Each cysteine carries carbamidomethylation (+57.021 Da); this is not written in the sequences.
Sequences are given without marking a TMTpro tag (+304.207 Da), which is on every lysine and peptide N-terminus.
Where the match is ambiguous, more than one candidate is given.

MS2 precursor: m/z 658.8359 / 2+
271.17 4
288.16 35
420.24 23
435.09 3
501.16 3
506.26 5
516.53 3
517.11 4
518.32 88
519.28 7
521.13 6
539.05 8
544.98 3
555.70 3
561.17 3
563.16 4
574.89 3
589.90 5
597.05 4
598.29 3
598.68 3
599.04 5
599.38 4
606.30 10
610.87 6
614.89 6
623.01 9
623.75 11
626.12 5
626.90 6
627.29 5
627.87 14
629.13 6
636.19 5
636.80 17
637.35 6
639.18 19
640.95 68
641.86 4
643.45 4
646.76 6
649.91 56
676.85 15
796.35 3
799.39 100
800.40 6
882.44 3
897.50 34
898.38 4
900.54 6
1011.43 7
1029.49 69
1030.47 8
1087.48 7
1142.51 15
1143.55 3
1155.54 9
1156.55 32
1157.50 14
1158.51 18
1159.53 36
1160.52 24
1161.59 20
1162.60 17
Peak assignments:
799.39	b4
518.32	y4
1029.49	b6
649.91	parent-H2O^2
288.16	y2
897.50	y7
420.24	b1
1142.51	b7
1030.47	b6 13C
1011.43	b6-H2O
519.28	y4 13C
800.40	b4 13C
900.54	b5
898.38	y7 13C
271.17	y2-NH3
796.35	y6
882.44	b5-H2O
1143.55	b7 13C
Putative peptide: DTYDTELR (confidence 0.99)
PTMs: only the fixed ones; Molecular formula: C50[13C]7H90N12[15N]2O21; Monoisotopic mass: 1315.6581 Da; Precursor mass error: -0.6 ppm; Share of listed intensity explained: 50%; Measured neutral mass: 1315.657 Da

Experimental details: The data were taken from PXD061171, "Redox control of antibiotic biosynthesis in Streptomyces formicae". Material from Streptomyces formicae was analysed. Digestion: trypsin. Instrument = Orbitrap Eclipse; fragmentation = CID. The fragment scans are low resolution (about ±0.5 m/z).